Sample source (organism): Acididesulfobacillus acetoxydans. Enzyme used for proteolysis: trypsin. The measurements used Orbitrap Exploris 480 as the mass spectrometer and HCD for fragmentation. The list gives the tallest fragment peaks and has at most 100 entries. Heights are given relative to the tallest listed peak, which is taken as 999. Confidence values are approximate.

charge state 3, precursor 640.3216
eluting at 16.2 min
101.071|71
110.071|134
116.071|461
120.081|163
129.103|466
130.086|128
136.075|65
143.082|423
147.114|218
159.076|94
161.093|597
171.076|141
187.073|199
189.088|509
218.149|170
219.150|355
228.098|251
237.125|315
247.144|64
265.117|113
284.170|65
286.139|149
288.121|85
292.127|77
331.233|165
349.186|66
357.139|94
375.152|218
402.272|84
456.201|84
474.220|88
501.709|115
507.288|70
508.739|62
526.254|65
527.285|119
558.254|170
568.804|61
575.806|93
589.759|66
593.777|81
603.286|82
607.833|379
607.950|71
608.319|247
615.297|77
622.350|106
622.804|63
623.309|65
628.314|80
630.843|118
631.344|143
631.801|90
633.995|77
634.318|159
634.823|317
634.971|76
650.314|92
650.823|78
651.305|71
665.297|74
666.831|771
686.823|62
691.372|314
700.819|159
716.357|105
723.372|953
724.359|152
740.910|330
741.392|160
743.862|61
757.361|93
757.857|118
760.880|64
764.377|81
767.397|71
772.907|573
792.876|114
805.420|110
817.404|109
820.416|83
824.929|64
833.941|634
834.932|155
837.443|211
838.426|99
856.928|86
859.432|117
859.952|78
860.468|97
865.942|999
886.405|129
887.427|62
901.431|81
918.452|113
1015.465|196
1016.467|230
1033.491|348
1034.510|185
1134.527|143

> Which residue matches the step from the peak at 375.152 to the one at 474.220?
The observed gap, 99.068, agrees with the residue mass of valine (V), 99.068.

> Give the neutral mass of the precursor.
Mass (neutral) 1917.943 Da, computed as (m/z − 1.00728) × 3.

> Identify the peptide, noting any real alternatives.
{"STGEVLGM[Oxidation]DRNFGHALAK": "99%"}

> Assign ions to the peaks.
* 147.11 = y1
* 218.15 = y2
* 331.23 = y3
* 402.27 = y4
* 507.29 = y9(2+)
* 666.83 = y12(2+)
* 723.37 = y13(2+)
* 772.91 = y14(2+)
* 865.94 = y16(2+)
* 189.09 = b2
* 375.15 = b4
* 474.22 = b5
* 129.10 = y1-18
* 130.09 = y1-17
* 691.37 = y13-64(2+)
* 740.91 = y14-64(2+)
* 833.94 = y16-64(2+)
* 856.93 = y16-18(2+)
* 171.08 = b2-18
* 228.10 = b3-18
* 357.14 = b4-18
* 161.09 = a2
* 634.32 = precursor-18(3+)
* 286.14 = internal GEV
* 288.12 = internal TGE
* 456.20 = internal NFGH
* 110.07 = Imm-H
* 120.08 = Imm-F